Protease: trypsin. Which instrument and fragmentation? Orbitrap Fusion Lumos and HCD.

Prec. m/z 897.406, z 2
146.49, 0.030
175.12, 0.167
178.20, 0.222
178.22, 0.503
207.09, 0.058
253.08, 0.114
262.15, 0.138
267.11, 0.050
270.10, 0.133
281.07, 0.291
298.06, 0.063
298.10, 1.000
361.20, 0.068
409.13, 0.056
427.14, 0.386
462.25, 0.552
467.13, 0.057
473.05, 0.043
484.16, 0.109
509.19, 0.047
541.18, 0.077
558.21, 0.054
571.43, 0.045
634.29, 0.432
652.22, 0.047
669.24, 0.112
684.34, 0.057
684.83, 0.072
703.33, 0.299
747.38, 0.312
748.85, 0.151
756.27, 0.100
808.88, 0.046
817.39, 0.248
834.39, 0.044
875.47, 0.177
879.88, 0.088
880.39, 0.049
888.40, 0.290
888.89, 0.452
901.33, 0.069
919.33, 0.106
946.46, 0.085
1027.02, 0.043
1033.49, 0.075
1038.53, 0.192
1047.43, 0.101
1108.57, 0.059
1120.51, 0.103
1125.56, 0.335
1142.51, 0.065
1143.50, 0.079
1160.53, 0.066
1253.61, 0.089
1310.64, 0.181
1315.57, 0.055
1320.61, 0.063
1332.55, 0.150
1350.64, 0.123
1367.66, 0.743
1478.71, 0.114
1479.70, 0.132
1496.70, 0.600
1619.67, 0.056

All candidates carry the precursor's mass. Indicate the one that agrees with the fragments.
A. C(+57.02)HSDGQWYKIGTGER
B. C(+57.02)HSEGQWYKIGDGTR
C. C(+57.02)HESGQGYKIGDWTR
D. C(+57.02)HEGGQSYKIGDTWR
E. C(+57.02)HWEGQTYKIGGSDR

Candidate D. How many b and y ions does each candidate match? 8 for A, 6 for B, 19 for C, 26 for D and 7 for E.

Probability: 0.99
Matched peaks: 175.12 y1; 361.20 y2; 462.25 y3; 634.29 y5; 747.38 y6; 875.47 y7; 1038.53 y8; 1125.56 y9; 1253.61 y10; 1310.64 y11; 1367.66 y12; 684.34 y12^2+; 1496.70 y13; 748.85 y13^2+; 817.39 y14^2+; 298.10 b2; 427.14 b3; 484.16 b4; 541.18 b5; 669.24 b6; 756.27 b7; 919.33 b8; 1047.43 b9; 1160.53 b10; 1332.55 b12; 1619.67 b14; 1350.64 y12-17; 1478.71 y13-18; 1479.70 y13-17; 808.88 y14-17^2+; 409.13 b3-18; 652.22 b6-17; 901.33 b8-18; 1142.51 b10-18; 1143.50 b10-17; 270.10 a2; 888.40 precursor-18^2+; 888.89 precursor-17^2+; 267.11 internal HE; 684.83 y12^2+ M+1